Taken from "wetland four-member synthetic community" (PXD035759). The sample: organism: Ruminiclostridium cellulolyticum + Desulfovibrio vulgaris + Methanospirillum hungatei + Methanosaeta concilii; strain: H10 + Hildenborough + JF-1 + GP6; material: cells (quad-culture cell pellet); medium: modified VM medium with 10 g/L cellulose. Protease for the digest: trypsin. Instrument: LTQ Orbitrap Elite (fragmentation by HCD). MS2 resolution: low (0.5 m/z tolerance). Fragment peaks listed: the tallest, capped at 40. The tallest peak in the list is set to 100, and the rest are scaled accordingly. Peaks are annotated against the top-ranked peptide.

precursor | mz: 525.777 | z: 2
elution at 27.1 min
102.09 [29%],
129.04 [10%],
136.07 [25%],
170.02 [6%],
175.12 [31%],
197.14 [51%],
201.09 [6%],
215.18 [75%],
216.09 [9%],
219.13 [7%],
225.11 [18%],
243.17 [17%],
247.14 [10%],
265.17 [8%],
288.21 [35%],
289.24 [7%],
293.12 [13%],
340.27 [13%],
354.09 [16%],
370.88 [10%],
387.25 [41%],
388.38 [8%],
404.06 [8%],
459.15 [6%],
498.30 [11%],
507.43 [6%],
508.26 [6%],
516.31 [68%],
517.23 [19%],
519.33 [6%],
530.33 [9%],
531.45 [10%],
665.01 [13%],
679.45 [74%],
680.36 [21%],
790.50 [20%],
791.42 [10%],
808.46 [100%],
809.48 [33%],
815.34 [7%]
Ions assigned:
175.12 → y1+ +R
288.21 → y2+ +I
387.25 → y3+ +V
516.31 → y4+ +E
679.45 → y5+ +Y
340.27 → y5++
808.46 → y6+ +E
243.17 → b2+ +EI
498.30 → y4-H2O+
790.50 → y6-H2O+
225.11 → b2-H2O+
354.09 → b3-H2O+
102.09 → a1+
215.18 → a2+
136.07 → immonium Y
388.38 → y3+ iso1
680.36 → y5+ iso1
809.48 → y6+ iso1
Ranked matches:
1. EIEYEVIR - 99%
Mods: none
Calculated monoisotopic mass: 1049.5393 Da
Share of listed intensity explained: 73%
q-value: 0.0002
Species: Ruminiclostridium cellulolyticum